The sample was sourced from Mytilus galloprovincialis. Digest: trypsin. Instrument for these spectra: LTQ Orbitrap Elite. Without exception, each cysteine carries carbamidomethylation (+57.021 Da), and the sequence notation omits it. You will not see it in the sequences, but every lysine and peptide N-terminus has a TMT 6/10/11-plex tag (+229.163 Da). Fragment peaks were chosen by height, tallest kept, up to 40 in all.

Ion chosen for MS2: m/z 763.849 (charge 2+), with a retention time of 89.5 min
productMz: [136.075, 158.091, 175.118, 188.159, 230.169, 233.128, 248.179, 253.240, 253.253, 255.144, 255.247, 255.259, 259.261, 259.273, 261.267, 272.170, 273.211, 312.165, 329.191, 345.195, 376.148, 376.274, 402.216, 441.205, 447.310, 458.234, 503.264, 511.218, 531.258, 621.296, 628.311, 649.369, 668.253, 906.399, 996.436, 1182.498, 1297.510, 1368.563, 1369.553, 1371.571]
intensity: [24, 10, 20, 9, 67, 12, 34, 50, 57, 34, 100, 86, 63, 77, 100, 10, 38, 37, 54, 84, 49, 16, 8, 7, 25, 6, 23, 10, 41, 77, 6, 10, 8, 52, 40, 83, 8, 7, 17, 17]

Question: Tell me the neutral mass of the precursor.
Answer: Result 1525.683 Da; calc: (m/z − 1.00728) × 2.

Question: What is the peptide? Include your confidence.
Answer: {"N[Deamidated]GEPYDYEGPR": 0.99}

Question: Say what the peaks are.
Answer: 345.195 (b1), 1182.498 (y10), 621.296 (y5), 230.169 (whole tag), 329.191 (y3), 906.399 (b6), 376.148 (internal-PYD), 531.258 (b3), 996.436 (y8), 312.165 (y3-17), 255.144 (y2-17), 136.075 (Y immonium), 503.264 (a3), 175.118 (y1), 158.091 (y1-17), 272.170 (y2), 668.253 (internal-PYDYE), 402.216 (b2), 441.205 (y4-17), 458.234 (y4), 628.311 (b4)

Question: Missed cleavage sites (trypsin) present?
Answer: Zero.

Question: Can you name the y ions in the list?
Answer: y1, y2, y3, y4, y5, y8 and y10.

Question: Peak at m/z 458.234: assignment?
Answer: The signal at m/z 458.234 corresponds to y4, namely the last 4 residues (EGPR), charge 1+.

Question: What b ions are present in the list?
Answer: b1, b2, b3, b4 and b6.